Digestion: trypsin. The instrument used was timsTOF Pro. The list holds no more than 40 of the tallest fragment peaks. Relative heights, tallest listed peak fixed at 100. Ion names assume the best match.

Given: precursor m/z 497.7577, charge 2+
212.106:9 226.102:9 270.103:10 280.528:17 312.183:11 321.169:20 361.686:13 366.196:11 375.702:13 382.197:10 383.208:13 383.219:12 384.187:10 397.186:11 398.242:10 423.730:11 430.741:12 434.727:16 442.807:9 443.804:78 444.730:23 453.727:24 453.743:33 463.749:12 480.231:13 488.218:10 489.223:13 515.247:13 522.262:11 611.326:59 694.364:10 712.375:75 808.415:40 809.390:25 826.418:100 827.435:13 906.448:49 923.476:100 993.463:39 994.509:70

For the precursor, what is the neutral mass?
993.501 Da, found by subtracting 1.00728 from the m/z and multiplying the difference by 2.

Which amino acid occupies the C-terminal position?
R, that is, arginine.

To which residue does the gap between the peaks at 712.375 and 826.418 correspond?
The gap comes to 114.043. The residue that fits is asparagine (N), residue mass 114.043.

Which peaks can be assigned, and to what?
y2 +HR = 312.183; y3 +A = 383.219; y5 +LD = 611.326; y6 +T = 712.375; y7 +N = 826.418; y8 +P = 923.476; b4 = 384.187; y4-H2O = 480.231; y6-H2O = 694.364; y7-H2O = 808.415; y7-NH3 = 809.390; y8-NH3 = 906.448; y8-NH3++ = 453.727; p = 994.509; PN internal = 212.106

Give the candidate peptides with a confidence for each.
* APNTLDAHR (99%)

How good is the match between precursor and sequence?
Taking 497.7569 as the calculated m/z, the error equals +1.7 ppm.

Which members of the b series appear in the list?
b4.

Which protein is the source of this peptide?
Hypothetical FrnE (BruAb2_0647, Q577X6), residues 98 to 106.

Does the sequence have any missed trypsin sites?
Missed cleavages: none.